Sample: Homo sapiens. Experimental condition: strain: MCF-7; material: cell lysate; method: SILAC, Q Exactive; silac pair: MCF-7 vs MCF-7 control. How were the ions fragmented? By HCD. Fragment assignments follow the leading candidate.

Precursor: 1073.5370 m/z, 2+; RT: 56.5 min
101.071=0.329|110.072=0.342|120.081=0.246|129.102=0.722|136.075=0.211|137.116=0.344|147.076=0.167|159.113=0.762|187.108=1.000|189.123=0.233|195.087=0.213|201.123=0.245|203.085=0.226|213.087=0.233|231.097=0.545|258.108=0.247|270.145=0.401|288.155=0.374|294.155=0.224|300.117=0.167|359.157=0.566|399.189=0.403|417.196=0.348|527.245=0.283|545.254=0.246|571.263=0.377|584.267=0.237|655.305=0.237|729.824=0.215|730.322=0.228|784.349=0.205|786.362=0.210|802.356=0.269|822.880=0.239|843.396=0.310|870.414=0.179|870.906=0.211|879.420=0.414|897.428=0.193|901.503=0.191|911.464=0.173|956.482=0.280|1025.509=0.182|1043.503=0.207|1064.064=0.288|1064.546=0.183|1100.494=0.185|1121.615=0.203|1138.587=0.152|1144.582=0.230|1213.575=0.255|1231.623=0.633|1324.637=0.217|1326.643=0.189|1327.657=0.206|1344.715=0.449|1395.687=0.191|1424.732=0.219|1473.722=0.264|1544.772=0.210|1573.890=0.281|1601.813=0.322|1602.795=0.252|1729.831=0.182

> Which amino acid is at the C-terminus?
A = alanine.

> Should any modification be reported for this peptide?
The answer is no.

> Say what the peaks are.
y2 +VA 189.12, y8 901.50, y10 +NE 1144.58, y11 +S 1231.62, y12 +L 1344.72, y14 +AE 1544.77, y15 +G 1601.81, b2 +SV 187.11, b3 +T 288.16, b4 +E 417.20, b5 +Q 545.25, b8 +GAE 802.36, b15^2+ 822.88, b16^2+ +L 879.42, b3-18 270.15, b4-18 399.19, b5-18 527.25, b6-18 584.27, b7-18 655.31, b8-18 784.35, b9-18 897.43, b16-18^2+ 870.41, b16-17^2+ 870.91, a2 159.11, internal VT 201.12, internal TE-18 213.09, internal TE 231.10, internal EQ 258.11, internal TEQ 359.16, imm. Q 101.07

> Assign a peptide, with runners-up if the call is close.
SVTEQGAELSNEERNLLSVA, very strong, 99%